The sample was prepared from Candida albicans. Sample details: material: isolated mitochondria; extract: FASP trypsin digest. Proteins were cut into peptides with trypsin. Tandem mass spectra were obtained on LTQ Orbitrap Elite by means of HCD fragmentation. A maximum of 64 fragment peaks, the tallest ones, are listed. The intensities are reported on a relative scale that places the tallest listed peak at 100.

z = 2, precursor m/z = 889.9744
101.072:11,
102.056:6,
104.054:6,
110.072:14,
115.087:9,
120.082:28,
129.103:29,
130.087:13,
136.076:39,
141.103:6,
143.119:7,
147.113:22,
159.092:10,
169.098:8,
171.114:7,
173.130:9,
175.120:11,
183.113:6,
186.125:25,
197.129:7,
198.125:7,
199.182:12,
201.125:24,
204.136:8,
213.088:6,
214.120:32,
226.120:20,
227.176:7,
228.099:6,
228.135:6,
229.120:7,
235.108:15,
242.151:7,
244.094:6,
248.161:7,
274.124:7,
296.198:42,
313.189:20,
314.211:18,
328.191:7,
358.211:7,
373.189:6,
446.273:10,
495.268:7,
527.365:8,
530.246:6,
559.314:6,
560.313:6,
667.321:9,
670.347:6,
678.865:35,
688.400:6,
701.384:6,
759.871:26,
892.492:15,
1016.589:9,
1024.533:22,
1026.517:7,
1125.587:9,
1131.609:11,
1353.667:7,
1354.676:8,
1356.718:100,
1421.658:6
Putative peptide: NVVLDLTPFLGDHPGGK
Posterior probability: 90%
Elemental formula: C81H127N21O24; Precursor error: -1.1 ppm; Matched intensity: 31%; Backbone bonds with an ion: 10 of 16; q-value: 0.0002; From protein: Fumarate reductase (OSM2, Q5AKX2); Residues: 587-603; Observed mass: 1777.934 Da; Residues the ladder does not order: N1-V2, D5-L6, P8-L10, G11-D12, P14-G15
Explained peaks:
mz,ion
214.120,b2
129.103,y1-H2O
120.082,Imm-F
186.125,a2
1024.533,y10
147.113,y1
313.189,b3
110.072,Imm-H
130.087,y1-NH3
667.321,y7
1125.587,y11
204.136,y2
1354.676,y13 isotope
1353.667,y13
328.191,int(VLD)
495.268,y5
358.211,y4